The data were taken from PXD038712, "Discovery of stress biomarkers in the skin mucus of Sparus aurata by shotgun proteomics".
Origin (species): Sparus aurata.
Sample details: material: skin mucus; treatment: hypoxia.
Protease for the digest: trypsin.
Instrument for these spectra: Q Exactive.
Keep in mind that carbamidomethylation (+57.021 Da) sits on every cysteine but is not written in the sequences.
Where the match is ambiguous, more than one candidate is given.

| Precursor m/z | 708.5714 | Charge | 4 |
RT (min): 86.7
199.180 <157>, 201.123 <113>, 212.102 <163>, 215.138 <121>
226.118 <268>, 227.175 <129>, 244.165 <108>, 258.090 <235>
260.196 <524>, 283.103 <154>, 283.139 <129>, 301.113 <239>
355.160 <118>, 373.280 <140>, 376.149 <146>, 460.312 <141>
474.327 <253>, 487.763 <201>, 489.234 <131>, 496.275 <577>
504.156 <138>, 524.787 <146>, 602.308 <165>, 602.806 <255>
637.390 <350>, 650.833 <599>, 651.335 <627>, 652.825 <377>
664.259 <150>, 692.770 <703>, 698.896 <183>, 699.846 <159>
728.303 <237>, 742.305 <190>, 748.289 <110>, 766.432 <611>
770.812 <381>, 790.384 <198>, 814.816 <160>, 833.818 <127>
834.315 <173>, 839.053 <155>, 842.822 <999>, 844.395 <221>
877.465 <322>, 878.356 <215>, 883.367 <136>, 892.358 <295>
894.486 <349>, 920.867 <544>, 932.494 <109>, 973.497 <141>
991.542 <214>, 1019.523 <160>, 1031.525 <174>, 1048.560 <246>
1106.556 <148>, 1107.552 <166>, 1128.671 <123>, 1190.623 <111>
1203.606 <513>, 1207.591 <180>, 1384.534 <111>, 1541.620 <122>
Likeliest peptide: DGQPCMDHDRQTGEGVGPQEYTLIK
Confidence in the match: fairly confident
Modifications: only the fixed ones; Chemical formula: C117H183N35O43S2; Calculated mass: 2830.2650 Da; Error: -3.0 ppm; Matched intensity: 50%; Protein match: Leucine--tRNA ligase, cytoplasmic (LARS1, A0A671UWT6); Protein's organism: Sparus aurata; Precursor neutral mass: 2830.256 Da
Peak identities:
842.822 b15++
766.432 y6
496.275 y8++
920.867 b17++
260.196 y2
637.390 y5
894.486 y7
877.465 y7-NH3
892.358 b16++
226.118 internal QP
474.327 y4
1048.560 y9
301.113 b3
258.090 internal PC
844.395 y22+++
991.542 y8
487.763 y8-NH3++
834.315 b15-NH3++
199.180 internal LI-CO
283.103 b3-H2O
524.787 y9++
373.280 y3
504.156 internal PCMD
227.175 internal LI
283.139 internal GQP
833.818 b15-H2O++
215.138 internal TL
355.160 internal PQE